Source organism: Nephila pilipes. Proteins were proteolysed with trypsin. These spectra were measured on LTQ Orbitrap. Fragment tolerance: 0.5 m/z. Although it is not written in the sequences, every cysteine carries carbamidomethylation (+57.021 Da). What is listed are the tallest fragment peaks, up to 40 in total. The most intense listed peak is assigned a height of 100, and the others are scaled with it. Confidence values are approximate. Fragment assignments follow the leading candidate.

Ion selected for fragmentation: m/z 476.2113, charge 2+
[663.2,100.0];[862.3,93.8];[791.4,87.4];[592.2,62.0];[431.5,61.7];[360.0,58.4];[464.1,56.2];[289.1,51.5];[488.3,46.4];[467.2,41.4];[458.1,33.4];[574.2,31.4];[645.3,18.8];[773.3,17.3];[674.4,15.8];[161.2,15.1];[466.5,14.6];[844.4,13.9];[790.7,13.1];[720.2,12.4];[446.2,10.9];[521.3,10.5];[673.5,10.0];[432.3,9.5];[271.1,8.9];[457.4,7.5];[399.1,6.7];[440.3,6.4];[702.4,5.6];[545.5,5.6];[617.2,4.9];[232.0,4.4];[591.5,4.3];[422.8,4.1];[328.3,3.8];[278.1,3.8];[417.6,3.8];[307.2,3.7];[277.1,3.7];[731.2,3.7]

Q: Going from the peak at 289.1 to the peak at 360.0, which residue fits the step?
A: Here the gap is 70.9, a match for alanine (A) with its residue mass of 71.0.

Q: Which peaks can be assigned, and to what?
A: 161.2 = y2 +AA, 232.0 = y3 +A, 289.1 = y4 +G, 360.0 = y5 +A, 431.5 = y6 +A, 488.3 = y7 +G, 617.2 = y8 +E, 674.4 = y9 +G, 731.2 = y10 +G, 278.1 = b3 +GYG, 464.1 = b5 +GE, 521.3 = b6 +G, 592.2 = b7 +A, 663.2 = b8 +A, 720.2 = b9 +G, 791.4 = b10 +A, 862.3 = b11 +A, 271.1 = y4-H2O, 446.2 = b5-H2O, 574.2 = b7-H2O, 645.3 = b8-H2O, 702.4 = b9-H2O, 773.3 = b10-H2O, 844.4 = b11-H2O, 307.2 = a4, 467.2 = parent-H2O++

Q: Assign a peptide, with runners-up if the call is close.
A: {"GYGGEGAAGAAA": "99%"}

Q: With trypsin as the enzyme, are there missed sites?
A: Count: 0.

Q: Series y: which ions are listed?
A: y2, y3, y4, y5, y6, y7, y8, y9 and y10.